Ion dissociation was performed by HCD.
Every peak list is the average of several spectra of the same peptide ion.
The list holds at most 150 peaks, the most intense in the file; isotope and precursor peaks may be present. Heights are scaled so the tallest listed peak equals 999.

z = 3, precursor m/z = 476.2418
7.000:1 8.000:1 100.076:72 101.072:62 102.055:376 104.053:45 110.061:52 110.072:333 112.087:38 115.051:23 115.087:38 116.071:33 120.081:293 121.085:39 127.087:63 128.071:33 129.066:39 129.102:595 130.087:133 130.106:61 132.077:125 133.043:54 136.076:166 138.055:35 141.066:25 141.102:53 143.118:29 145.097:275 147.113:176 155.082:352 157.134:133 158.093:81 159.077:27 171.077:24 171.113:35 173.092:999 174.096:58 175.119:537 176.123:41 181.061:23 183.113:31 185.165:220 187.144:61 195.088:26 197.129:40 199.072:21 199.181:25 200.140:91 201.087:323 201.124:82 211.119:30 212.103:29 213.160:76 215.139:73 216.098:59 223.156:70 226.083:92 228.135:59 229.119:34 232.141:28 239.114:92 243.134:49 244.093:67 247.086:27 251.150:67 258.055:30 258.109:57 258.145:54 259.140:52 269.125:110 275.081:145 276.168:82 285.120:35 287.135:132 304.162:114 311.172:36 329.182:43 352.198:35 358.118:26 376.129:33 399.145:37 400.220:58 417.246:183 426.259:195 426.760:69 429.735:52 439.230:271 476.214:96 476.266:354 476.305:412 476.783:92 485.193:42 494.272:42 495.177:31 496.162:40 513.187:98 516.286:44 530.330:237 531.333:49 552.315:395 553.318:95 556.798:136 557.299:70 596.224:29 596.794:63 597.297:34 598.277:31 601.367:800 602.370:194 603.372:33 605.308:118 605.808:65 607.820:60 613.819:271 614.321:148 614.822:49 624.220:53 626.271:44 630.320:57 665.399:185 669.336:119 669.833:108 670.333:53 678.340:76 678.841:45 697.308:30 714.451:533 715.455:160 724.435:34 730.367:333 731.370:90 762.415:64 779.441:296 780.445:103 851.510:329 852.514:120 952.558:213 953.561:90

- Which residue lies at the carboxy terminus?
  Arginine, symbol R.

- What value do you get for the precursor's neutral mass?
  The calculation (m/z − 1.00728) × 3 returns 1425.704 Da.

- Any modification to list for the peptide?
  Yes, modified as follows: carbamidomethylation on C4.

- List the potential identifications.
  1) AENC[+57.0215]THIALIER, probability 99%

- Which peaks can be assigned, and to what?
  175.119  y1
304.162  y2
417.246  y3
530.330  y4
601.367  y5
714.451  y6
851.510  y7
426.259  y7(2+)
952.558  y8
556.798  y9(2+)
613.819  y10(2+)
678.340  y11(2+)
201.087  b2
158.093  y1-17
400.220  y3-17
605.308  y10-17(2+)
669.336  y11-18(2+)
173.092  a2
287.135  a3
211.119  TH-28 internal
215.139  IE-28 internal
216.098  EN-28 internal
223.156  HI-28 internal
226.083  EN-18 internal
239.114  TH internal
243.134  IE internal
244.093  EN internal
247.086  NC[+57.0215]-28 internal
251.150  HI internal
275.081  NC[+57.0215] internal
352.198  THI internal
358.118  NC[+57.0215]T-18 internal
376.129  NC[+57.0215]T internal
399.145  C[+57.0215]TH internal
513.187  NC[+57.0215]TH internal
102.055  immonium E
110.072  immonium H
112.087  immonium R-17
133.043  immonium C(cam)
174.096  a2 13C
176.123  y1 13C
426.760  y7(2+) 13C
531.333  y4 13C
557.299  y9(2+) 13C
602.370  y5 13C
603.372  y5 13C2
605.808  y10-17(2+) 13C
614.321  y10(2+) 13C
614.822  y10(2+) 13C2
669.833  y11-18(2+) 13C
670.333  y11-18(2+) 13C2
678.841  y11(2+) 13C
715.455  y6 13C
852.514  y7 13C
953.561  y8 13C

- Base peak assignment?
  That peak, m/z 173.092, is a2: the first 2 residues (AE), charge 1+, minus CO.

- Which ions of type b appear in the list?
  b2.

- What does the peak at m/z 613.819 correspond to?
  m/z 613.819 is y10(2+): the last 10 residues (NCTHIALIER), charge 2+.

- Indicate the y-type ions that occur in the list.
  y1, y2, y3, y4, y5, y6, y7, y8, y9, y10 and y11.